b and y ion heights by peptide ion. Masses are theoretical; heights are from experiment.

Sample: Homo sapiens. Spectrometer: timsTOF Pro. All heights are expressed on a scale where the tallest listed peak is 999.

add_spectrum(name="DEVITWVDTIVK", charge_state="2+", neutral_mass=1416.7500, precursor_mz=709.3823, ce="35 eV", mass=[245.077, 961.535, 344.145, 460.313, 674.408, 1074.619, 558.277, 860.488, 457.229, 575.340, 843.425, 1173.688, 744.356], y=[999, 864, 769, 415, 387, 370, 365, 337, 281, 264, 241, 196, 112], assignment=["b2", "y8", "b3", "y4", "y6", "y9", "b5", "y7", "b4", "y5", "b7", "y10", "b6"])

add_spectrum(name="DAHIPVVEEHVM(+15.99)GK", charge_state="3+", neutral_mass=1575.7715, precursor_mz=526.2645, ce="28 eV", mass=[324.130, 294.152, 587.297, 522.263, 570.790, 716.340, 633.336, 431.227, 450.238, 351.170, 715.840, 472.729, 1043.519, 613.812, 861.446, 437.214, 564.278, 627.332, 944.451, 732.404, 845.382, 534.267], y=[999, 848, 741, 719, 659, 620, 613, 598, 598, 590, 522, 500, 492, 484, 469, 439, 424, 409, 356, 318, 220, 121], assignment=["b3", "y5(2+)", "y5", "y9(2+)", "y10(2+)", "y6", "b6", "b8(2+)", "y4", "y3", "b13(2+)", "y8(2+)", "y9", "b11(2+)", "b8", "b4", "b10(2+)", "y11(2+)", "y8", "b7", "y7", "b5"])

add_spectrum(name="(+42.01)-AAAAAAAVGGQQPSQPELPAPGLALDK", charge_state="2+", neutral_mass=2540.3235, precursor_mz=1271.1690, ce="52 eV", mass=[540.278, 639.346, 713.419, 881.509, 469.241, 1220.688, 1009.506, 696.367, 262.140, 446.261, 784.456, 327.166, 398.203, 753.389, 256.129, 994.593, 881.448, 1321.650, 375.224, 1106.559, 559.345, 1193.591, 1123.636, 1532.832], y=[999, 786, 469, 469, 449, 410, 372, 364, 356, 352, 287, 271, 263, 260, 217, 197, 174, 147, 112, 112, 101, 93, 46, 39], assignment=["b7", "b8", "y7", "y9", "b6", "y12", "b12", "b9", "y2", "y4", "y8", "b4", "b5", "b10", "b3", "y10", "b11", "b15", "y3", "b13", "y5", "b14", "y11", "y15"])

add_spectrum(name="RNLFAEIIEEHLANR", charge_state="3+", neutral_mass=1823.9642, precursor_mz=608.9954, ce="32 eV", mass=[610.342, 868.427, 731.383, 602.341, 844.468, 768.912, 366.195, 360.199, 473.283, 733.394, 266.156, 739.385, 834.939, 422.737, 305.675, 531.304, 384.235, 434.717, 676.852, 547.801, 981.511, 491.259, 370.196, 825.934, 957.552, 1094.595, 1086.594, 721.375, 289.162, 1294.675, 479.279, 1215.637], y=[999, 908, 898, 628, 540, 493, 459, 408, 405, 405, 310, 310, 297, 290, 253, 240, 233, 230, 203, 192, 189, 175, 172, 172, 172, 172, 165, 105, 78, 78, 40, 37], assignment=["y5", "y7", "b6", "b5", "b7", "b13(2+)", "b6(2+)", "y3", "y4", "b12(2+)", "b4(2+)", "y6", "y14(2+)", "b7(2+)", "y5(2+)", "b4", "b3", "y7(2+)", "b11(2+)", "y9(2+)", "y8", "y8(2+)", "y6(2+)", "b14(2+)", "b8", "y9", "b9", "y12(2+)", "y2", "y11", "b8(2+)", "b10"])

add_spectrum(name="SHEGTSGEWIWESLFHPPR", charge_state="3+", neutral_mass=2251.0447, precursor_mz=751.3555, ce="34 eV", mass=[369.224, 506.283, 486.196, 653.352, 253.645, 785.306, 225.098, 971.385, 383.722, 641.341, 542.738, 1084.469, 272.172, 827.412, 635.778, 982.510, 1168.590, 800.357, 853.468, 512.210, 700.299, 411.162, 584.799, 942.421, 766.436, 656.263, 427.238, 1014.484, 354.141, 921.452, 599.242, 949.963, 743.815, 990.947, 870.928, 1270.549], y=[999, 838, 666, 666, 638, 633, 621, 477, 455, 433, 427, 427, 416, 416, 405, 394, 389, 372, 372, 366, 355, 339, 333, 316, 305, 294, 289, 283, 278, 278, 255, 150, 139, 122, 61, 55], assignment=["y3", "y4", "b9(2+)", "y5", "y4(2+)", "b8", "b2", "b9", "y6(2+)", "y10(2+)", "b10(2+)", "b10", "y2", "y13(2+)", "b11(2+)", "y8", "y9", "b14(2+)", "y7", "b5", "b12(2+)", "b4", "y9(2+)", "b16(2+)", "y6", "b7", "y7(2+)", "y17(2+)", "b3", "y15(2+)", "b6", "y16(2+)", "b13(2+)", "b17(2+)", "y14(2+)", "b11"])

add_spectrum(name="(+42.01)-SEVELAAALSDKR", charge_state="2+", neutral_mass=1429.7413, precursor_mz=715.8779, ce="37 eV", mass=[831.468, 358.161, 600.288, 487.203, 671.325, 303.214, 689.394, 1073.595, 259.092, 760.431, 618.357, 926.483, 742.362, 505.273, 813.399, 944.552, 1172.663], y=[999, 830, 688, 655, 606, 535, 508, 486, 464, 426, 404, 388, 339, 300, 262, 224, 218], assignment=["y8", "b3", "b5", "b4", "b6", "y2", "y6", "y10", "b2", "y7", "y5", "b9", "b7", "y4", "b8", "y9", "y11"])

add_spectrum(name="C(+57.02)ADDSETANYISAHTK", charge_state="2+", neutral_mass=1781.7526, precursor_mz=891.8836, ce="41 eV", mass=[656.373, 678.204, 462.129, 543.289, 385.219, 850.288, 1240.479, 347.102, 549.161, 819.436, 779.251, 1321.638, 1234.606, 1004.516, 1436.665, 933.479, 1105.564, 1551.692, 456.257, 964.331, 1636.654], y=[999, 876, 803, 711, 649, 608, 598, 556, 505, 484, 474, 412, 402, 391, 268, 247, 247, 237, 227, 216, 206], assignment=["y6", "b6", "b4", "y5", "y3", "b8", "b11", "b3", "b5", "y7", "b7", "y12", "y11", "y9", "y13", "y8", "y10", "y14", "y4", "b9", "b15"])

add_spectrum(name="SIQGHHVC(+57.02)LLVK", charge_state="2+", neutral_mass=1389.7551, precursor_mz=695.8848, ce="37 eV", mass=[759.390, 660.321, 523.262, 868.507, 1032.504, 1062.588, 472.349, 632.380, 919.420, 1005.566, 386.203, 246.181, 1145.588, 1244.657, 1190.646, 731.448], y=[999, 972, 853, 799, 786, 759, 693, 599, 586, 506, 440, 400, 386, 333, 293, 173], assignment=["b7", "b6", "b5", "y7", "b9", "y9", "y4", "y5", "b8", "y8", "b4", "y2", "b10", "b11", "y10", "y6"])